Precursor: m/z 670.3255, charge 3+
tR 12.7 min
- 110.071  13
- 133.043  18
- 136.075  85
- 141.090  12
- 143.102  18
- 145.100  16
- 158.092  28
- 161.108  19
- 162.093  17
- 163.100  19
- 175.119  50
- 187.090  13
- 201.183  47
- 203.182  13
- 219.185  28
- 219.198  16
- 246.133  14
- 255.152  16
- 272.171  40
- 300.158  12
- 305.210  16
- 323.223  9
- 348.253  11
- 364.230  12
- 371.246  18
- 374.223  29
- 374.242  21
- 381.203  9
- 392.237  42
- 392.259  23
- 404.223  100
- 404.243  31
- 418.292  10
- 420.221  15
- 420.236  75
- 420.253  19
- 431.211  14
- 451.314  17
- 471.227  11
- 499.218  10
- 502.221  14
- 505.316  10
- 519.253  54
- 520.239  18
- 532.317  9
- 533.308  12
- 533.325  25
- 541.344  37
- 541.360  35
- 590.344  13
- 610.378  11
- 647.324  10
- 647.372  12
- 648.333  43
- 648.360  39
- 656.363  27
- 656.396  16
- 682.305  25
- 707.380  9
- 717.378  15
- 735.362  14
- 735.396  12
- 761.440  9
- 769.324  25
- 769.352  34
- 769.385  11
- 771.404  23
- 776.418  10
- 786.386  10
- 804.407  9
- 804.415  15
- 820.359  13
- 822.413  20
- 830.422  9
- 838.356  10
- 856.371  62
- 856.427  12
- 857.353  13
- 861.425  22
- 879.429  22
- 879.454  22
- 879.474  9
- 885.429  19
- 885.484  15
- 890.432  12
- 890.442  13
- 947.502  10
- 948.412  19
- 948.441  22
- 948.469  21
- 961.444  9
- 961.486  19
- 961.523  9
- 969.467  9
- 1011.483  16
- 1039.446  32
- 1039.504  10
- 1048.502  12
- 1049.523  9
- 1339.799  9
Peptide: [iTRAQ8plex]-SPTGNEAYNDN[Deamidated]GLVPR (0.99)
Calculated mass: 2007.9805 Da | Precursor error: -12.8 ppm | Share of listed intensity explained: 22% | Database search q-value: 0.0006 | Order not fixed by the main ion series: P2-T3, N5-E6, G12-L13
Identified fragments: 175.119 (y1), 272.171 (y2), 371.246 (y3), 541.344 (y5), 656.363 (y6), 771.404 (y7), 885.429 (y8), 1048.502 (y9), 392.237 (b1), 590.344 (b3), 647.372 (b4), 890.442 (b6), 961.486 (b7), 158.092 (y1-NH3), 136.075 (Imm-Y), 305.210 (intact tag)

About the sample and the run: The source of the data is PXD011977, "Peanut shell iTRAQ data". Derived from Arachis hypogaea. Sample details: run type: fraction series; material: shell; extract: high-pH reversed-phase peptide fraction; itraq channels: mixed treatment conditions. Proteolysis was carried out with trypsin. MS used: TripleTOF 5600.